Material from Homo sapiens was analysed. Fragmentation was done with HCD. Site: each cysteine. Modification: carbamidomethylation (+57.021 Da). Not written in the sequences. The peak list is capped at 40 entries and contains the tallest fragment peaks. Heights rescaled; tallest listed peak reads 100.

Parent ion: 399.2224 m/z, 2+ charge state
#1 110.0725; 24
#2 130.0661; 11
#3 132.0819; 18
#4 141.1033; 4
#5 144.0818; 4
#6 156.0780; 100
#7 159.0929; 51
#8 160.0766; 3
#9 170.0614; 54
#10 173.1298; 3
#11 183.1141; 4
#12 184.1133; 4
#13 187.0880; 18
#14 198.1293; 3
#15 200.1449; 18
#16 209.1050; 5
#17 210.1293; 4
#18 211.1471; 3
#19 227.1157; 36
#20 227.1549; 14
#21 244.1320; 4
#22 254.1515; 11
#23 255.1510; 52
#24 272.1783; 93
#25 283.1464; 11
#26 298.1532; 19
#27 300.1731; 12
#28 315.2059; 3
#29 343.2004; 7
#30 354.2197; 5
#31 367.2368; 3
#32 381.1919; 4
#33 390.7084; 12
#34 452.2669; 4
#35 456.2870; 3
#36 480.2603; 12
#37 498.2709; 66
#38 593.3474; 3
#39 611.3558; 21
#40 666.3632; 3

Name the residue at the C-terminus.
It is histidine (H).

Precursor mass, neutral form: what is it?
Taking the proton mass 1.00728 off the m/z and then multiplying by 2 gives 796.430 Da.

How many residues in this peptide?
The peptide is 7 residues long.

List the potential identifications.
WIVTAAH
Probability correct: 98%

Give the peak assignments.
mz,ion
156.0780,y1
227.1157,y2
298.1532,y3
498.2709,y5
611.3558,y6
300.1731,b2
209.1050,y2-H2O
381.1919,y4-H2O
480.2603,y5-H2O
593.3474,y6-H2O
272.1783,a2
390.7084,prec-NH3^2
244.1320,int. TAA
343.2004,int. VTAA
110.0725,Imm-H
159.0929,Imm-W

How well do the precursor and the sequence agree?
Against the calculated m/z of 399.2189, the error is +8.9 ppm.

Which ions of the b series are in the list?
b2.

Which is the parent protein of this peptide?
Coagulation factor IX (F9, P00740), residues 261 to 267 (not unique: other genes encoding it, 3).